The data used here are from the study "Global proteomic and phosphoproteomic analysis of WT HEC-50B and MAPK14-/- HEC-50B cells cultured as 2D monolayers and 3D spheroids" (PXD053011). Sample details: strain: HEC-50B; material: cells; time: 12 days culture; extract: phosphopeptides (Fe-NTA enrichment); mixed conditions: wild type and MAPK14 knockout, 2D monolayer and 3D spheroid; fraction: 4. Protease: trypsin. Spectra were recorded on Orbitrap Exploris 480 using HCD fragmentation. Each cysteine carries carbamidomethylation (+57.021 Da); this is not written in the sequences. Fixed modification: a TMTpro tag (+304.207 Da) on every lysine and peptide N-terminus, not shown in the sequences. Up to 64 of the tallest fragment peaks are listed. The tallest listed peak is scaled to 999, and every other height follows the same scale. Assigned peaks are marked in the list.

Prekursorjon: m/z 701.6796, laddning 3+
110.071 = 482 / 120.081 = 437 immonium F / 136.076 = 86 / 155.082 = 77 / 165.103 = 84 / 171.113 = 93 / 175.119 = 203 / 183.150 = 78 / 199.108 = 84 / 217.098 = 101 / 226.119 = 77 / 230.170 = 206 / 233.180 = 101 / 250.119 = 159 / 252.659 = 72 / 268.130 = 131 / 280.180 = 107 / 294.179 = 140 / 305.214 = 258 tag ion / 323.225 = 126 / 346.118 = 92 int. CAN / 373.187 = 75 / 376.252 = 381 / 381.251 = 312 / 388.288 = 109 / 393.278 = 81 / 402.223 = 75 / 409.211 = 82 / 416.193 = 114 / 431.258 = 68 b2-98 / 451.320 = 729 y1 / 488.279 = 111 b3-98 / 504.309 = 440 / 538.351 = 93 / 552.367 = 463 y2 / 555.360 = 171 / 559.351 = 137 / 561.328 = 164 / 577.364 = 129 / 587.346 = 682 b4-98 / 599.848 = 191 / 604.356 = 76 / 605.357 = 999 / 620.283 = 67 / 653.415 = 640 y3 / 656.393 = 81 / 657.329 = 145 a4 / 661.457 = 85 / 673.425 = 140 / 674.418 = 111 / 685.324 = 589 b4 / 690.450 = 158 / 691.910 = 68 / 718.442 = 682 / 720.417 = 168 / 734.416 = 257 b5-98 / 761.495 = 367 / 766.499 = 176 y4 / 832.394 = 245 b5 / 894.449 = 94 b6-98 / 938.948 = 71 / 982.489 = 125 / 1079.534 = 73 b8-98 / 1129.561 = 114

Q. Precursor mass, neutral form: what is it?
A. Subtract 1.00728 from the m/z and multiply the result by 3: 2102.017 Da.

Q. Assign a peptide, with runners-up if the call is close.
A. GS[+79.9663]GVFCANCLTTK
Confidence: confident, 99%

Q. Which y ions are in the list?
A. y1, y2, y3 and y4.

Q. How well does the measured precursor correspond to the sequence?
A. Theoretical m/z = 701.6802, thus error = -0.8 ppm.

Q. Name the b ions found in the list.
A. b4 and b5.

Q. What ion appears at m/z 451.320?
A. The ion y1 accounts for m/z 451.320: the last residue (K), charge 1+.